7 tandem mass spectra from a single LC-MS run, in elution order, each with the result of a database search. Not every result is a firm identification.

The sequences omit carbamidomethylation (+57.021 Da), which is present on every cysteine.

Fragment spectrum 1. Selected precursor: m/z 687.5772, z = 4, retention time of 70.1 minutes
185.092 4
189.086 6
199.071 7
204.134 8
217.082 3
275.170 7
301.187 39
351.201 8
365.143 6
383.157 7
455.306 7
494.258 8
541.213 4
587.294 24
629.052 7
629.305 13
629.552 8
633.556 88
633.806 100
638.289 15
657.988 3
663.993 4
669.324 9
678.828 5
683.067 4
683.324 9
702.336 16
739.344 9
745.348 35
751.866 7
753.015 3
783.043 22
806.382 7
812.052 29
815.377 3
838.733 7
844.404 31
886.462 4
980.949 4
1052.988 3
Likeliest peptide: ESPSLEDEETKKEEETPKQEEQK
Confidence in the match: good, 90%
Assigned peaks:
- a2, 189.086
- b2-H2O, 199.071
- b2, 217.082
- y2, 275.170
- b4-H2O, 383.157
- y8++, 494.258
- y21++++, 633.556
- y21++++ isotope, 633.806
- y16+++, 663.993
- p-H2O++++, 683.067
- p-H2O++++ isotope, 683.324
- y17+++, 702.336
- y18+++, 745.348
- y12++, 751.866
- y19+++, 783.043
- y20+++, 812.052
- y21+++, 844.404
- y7, 886.462
- y17++, 1052.988

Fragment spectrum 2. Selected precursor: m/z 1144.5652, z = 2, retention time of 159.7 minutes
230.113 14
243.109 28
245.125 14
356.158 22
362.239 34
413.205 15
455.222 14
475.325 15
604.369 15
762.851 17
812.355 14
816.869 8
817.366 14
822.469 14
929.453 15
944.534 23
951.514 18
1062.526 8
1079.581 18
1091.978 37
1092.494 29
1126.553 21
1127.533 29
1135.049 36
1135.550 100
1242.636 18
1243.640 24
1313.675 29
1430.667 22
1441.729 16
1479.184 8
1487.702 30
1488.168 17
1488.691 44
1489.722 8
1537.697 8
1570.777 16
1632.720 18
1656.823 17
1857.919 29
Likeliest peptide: QTTVSNSQQAYQEAFEISKK selected as M+1
Confidence in the match: fair, 80%
Close rivals: Q(deam)TTVSNSQQAYQEAFEISKK (speculative, 10%)
Assigned peaks for the first candidate:
- b2, 230.113
- y3, 362.239
- b4-NH3, 413.205
- y4, 475.325
- y5, 604.369
- y7, 822.469
- y16++, 929.453
- y8, 951.514
- y9, 1079.581
- p-H2O++, 1135.049
- p-NH3++, 1135.550
- y10, 1242.636
- y10 isotope, 1243.640
- y11, 1313.675
- y12, 1441.729
- y14, 1656.823

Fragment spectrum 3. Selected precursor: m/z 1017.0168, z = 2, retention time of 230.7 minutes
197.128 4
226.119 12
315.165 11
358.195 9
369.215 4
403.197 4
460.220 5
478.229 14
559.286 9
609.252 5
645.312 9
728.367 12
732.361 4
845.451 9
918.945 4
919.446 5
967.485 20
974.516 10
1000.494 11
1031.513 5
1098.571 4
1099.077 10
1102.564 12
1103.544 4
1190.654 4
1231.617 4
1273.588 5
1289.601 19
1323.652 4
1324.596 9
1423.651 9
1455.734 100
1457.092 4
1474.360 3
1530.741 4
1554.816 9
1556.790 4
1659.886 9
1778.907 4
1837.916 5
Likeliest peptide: GSVAYVPQQAWIQNDSLR selected as M+1
Confidence in the match: good, 90%
Assigned peaks:
- int. VP, 197.128
- b3-H2O, 226.119
- b4, 315.165
- b5-H2O, 460.220
- b5, 478.229
- b6-H2O, 559.286
- y12++, 728.367
- y6, 732.361
- y7, 845.451
- y8, 1031.513
- y9, 1102.564
- y12, 1455.734
- y13, 1554.816

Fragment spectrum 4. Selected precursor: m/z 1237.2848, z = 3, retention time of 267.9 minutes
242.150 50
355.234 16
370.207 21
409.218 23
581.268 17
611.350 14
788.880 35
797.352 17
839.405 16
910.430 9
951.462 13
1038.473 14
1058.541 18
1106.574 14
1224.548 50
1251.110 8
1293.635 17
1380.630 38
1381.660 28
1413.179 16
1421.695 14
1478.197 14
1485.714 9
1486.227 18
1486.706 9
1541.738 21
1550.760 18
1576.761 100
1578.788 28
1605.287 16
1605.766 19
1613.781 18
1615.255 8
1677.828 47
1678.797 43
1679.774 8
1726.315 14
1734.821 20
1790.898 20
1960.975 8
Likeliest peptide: IQLQQQQQQSCQHLGLLTPVGVGEQLSEGDYAR selected as M+1
Confidence in the match: fair, 80%
Assigned peaks:
- b2, 242.150
- b3, 355.234
- int. QLQ, 370.207
- y3, 409.218
- y5, 581.268
- b5, 611.350
- y15++, 788.880
- y7, 797.352
- y16++, 839.405
- y8, 910.430
- b16-NH3++, 951.462
- y9, 1038.473
- b18-NH3++, 1058.541
- b9-NH3, 1106.574
- y11, 1224.548
- y24++, 1293.635
- y13, 1380.630
- y26-NH3++, 1413.179
- y26++, 1421.695
- y27++, 1485.714
- y27++ isotope, 1486.227
- y15, 1576.761
- y29-NH3++, 1605.287
- y29++, 1613.781
- y16, 1677.828
- y17, 1790.898
- y19, 1960.975

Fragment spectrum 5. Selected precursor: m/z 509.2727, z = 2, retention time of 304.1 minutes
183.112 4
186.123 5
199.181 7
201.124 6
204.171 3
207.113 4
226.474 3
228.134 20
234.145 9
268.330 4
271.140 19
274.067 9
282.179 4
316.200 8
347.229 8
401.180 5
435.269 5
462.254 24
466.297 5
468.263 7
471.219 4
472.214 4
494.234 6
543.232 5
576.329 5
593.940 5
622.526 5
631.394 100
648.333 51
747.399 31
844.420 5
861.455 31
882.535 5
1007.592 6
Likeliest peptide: (carb)-LNVWDLSK
Confidence in the match: firm, 99%
Assigned peaks:
- int. LS-H2O, 183.112
- int. LS, 201.124
- y2, 234.145
- b2, 271.140
- y3, 347.229
- int. VWD, 401.180
- y4, 462.254
- y5, 648.333
- y6, 747.399
- y7-NH3, 844.420
- y7, 861.455

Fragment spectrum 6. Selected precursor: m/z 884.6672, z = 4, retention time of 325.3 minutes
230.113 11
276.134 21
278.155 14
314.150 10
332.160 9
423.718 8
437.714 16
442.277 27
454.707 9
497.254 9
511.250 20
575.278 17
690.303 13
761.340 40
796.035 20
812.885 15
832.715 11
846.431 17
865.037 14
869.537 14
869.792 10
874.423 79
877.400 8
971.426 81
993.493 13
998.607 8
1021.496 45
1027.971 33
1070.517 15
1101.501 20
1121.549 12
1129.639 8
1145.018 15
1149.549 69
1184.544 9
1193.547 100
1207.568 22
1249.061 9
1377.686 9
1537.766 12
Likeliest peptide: FRCPEALFQPSFLGMESCGIHETTFNSIMK selected as M+1
Confidence in the match: good, 90%
Assigned peaks:
- int. FQ, 276.134
- y2, 278.155
- int. PSF-H2O, 314.150
- int. PSF, 332.160
- b7++, 437.714
- b8++, 511.250
- b9++, 575.278
- b5, 690.303
- b6, 761.340
- y21+++, 796.035
- y14++, 812.885
- a7, 846.431
- b7, 874.423
- y15++, 877.400
- y17++, 971.426
- a8, 993.493
- b8, 1021.496
- y18++, 1027.971
- y9, 1070.517
- y19++, 1101.501
- a9, 1121.549
- y20++, 1145.018
- b9, 1149.549
- y21-H2O++, 1184.544
- y21++, 1193.547
- y10, 1207.568
- y22-NH3++, 1249.061
- y12, 1377.686

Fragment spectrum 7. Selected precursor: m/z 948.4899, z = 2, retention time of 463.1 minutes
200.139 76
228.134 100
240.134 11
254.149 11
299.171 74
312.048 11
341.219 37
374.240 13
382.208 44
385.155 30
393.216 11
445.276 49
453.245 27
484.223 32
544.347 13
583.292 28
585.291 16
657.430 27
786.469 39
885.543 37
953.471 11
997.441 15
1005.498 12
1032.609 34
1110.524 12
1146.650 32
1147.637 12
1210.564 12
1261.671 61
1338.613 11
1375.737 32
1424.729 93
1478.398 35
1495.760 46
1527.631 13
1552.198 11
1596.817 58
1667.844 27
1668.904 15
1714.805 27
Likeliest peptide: NLATAYDNFVELVANLK selected as M+1
Confidence in the match: good, 90%
Assigned peaks:
- a2, 200.139
- b2, 228.134
- b3, 299.171
- y3, 374.240
- b4-H2O, 382.208
- y4, 445.276
- b5-H2O, 453.245
- y5, 544.347
- y6, 657.430
- y7, 786.469
- y8, 885.543
- y9, 1032.609
- y10, 1146.650
- y11, 1261.671
- y12, 1424.729
- y13, 1495.760
- y14, 1596.817
- y15, 1667.844

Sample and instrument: The sample under study is from Homo sapiens. Experimental condition: material: cell lysate tryptic digest; method: 1D RP UHPLC-MS/MS, 480 min gradient. Proteolysis: trypsin. Acquired with HCD fragmentation.